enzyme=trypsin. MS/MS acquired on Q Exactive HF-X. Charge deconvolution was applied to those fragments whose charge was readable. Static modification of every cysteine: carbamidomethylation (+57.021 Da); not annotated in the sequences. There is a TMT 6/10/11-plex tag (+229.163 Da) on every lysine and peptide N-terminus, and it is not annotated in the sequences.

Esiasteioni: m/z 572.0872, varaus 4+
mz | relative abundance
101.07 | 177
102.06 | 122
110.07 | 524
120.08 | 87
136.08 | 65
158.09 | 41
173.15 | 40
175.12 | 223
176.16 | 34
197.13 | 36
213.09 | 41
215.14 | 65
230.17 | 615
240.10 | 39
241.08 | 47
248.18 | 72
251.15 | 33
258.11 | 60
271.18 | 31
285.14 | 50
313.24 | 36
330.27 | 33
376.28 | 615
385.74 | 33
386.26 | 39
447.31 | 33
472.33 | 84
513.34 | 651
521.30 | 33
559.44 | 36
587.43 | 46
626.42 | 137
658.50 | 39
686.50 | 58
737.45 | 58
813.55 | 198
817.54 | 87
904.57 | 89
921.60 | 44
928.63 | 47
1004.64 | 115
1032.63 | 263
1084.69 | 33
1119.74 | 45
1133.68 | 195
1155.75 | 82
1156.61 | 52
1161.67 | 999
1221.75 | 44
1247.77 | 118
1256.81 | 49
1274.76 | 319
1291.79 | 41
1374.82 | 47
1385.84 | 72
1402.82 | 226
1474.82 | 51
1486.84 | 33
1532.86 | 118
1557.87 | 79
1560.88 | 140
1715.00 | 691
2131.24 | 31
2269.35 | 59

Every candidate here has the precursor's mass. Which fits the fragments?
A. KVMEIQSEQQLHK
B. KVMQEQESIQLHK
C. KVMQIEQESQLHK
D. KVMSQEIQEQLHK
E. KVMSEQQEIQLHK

The answer is KVMSQEIQEQLHK, option D. The number of matched b and y ions is 7 for A, 6 for B, 6 for C, 11 for D and 8 for E.

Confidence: 99%
Fragment assignments:
imm. Q	101.07
imm. E	102.06
imm. H	110.07
intact tag	230.17
internal-QE-H2O	240.10
internal-LH	251.15
internal-QE	258.11
y1	376.28
y2	513.34
a1	559.44
b1	587.43
y3	626.42
a2	658.50
b2	686.50
y4-NH3	737.45
b3	817.54
b4	904.57
a5	1004.64
b5	1032.63
a6	1133.68
b6	1161.67
b7	1274.76
a8	1374.82
b8	1402.82